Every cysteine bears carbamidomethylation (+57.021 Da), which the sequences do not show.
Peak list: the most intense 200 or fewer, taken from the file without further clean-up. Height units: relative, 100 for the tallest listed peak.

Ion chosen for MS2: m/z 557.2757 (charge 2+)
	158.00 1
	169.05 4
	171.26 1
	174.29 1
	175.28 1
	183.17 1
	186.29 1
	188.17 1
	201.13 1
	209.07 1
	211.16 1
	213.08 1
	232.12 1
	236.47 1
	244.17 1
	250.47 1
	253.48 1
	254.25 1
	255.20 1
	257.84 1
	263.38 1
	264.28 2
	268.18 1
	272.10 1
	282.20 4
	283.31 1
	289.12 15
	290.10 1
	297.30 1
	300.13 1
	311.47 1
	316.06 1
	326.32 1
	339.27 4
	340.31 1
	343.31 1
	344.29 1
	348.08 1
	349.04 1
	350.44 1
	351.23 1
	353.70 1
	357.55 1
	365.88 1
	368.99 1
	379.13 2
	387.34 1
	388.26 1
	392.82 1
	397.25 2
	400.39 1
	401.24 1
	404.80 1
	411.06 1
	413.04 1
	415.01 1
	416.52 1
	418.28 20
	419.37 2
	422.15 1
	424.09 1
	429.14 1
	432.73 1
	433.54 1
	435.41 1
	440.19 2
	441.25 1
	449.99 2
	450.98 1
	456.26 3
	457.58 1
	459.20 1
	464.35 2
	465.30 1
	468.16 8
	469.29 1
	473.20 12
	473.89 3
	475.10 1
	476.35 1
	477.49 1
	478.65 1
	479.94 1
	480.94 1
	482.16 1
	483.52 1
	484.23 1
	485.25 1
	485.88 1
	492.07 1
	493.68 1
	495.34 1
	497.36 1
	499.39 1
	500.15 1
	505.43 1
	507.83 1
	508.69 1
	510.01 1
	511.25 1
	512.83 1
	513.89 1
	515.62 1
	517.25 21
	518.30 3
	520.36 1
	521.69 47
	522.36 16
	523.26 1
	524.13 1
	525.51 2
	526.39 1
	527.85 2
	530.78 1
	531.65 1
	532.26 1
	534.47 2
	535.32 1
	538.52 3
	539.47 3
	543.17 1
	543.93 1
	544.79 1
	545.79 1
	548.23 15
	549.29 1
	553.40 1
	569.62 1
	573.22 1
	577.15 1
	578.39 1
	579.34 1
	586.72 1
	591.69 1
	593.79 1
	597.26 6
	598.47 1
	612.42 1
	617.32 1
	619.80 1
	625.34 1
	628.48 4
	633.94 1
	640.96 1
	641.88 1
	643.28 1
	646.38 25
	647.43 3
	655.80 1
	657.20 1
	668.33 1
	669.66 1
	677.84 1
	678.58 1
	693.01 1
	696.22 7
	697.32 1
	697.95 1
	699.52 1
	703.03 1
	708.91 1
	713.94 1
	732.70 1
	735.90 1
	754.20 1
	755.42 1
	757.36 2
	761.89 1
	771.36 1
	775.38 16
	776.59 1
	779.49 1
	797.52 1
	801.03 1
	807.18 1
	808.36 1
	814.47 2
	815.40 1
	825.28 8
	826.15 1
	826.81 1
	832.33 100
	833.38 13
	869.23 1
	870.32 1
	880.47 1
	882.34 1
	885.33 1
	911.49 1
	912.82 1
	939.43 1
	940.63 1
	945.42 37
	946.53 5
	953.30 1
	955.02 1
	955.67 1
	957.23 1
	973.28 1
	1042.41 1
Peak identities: 289.12 (y3 +GGR) | 418.28 (y4 +E) | 517.25 (y5 +V) | 646.38 (y6 +E) | 775.38 (y7 +E) | 832.33 (y8 +G) | 945.42 (y9 +I) | 473.20 (y9²⁺) | 521.69 (y10²⁺ +P) | 169.05 (b2 +AP) | 282.20 (b3 +I) | 339.27 (b4 +G) | 468.16 (b5 +E) | 597.26 (b6 +E) | 696.22 (b7 +V) | 825.28 (b8 +E) | 264.28 (b3-H2O) | 548.23 (parent-H2O²⁺) | 419.37 (y4 M+1) | 469.29 (b5 M+1) | 518.30 (y5 M+1) | 647.43 (y6 M+1) | 697.32 (b7 M+1) | 826.15 (b8 M+1) | 833.38 (y8 M+1) | 946.53 (y9 M+1)
Peptide call: APIGEEVEGGR - 0.99
Modified residues: none | Chemical formula: C46H76N14O18 | Calculated monoisotopic mass: 1112.5462 Da | Mass error: -8.4 ppm | Measured neutral mass: 1112.537 Da

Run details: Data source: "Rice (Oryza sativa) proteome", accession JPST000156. Material from Oryza sativa was analysed. Experimental condition: material: undifferentiated cultured cells; extract: tryptic digest; fraction: IEF fraction 1. Digest: trypsin. Tandem mass spectra were obtained on LTQ Orbitrap. Fragment masses are of low resolution, good to about 0.5 m/z.